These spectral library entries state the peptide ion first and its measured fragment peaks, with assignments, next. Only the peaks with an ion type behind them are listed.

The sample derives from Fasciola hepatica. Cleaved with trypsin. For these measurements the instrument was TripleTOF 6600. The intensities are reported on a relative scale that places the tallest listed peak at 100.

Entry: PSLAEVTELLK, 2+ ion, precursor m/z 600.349
147.113 4 y1
157.098 10 a2
167.082 4 b2-H2O
185.092 18 b2
260.203 1 y2
280.166 11 b3-H2O
298.180 9 b3
341.220 1 a4
369.213 5 b4
373.280 3 y3
498.260 3 b5
597.323 3 b6
603.378 8 y5
702.439 15 y6
809.407 1 b8-H2O
827.412 3 b8
831.489 26 y7
902.521 36 y8
922.497 1 b9-H2O
940.509 3 b9
1015.602 33 y9
1084.620 2 y10-H2O
1102.635 34 y10
1199.689 100 precursor
Confidence in the match: 0.99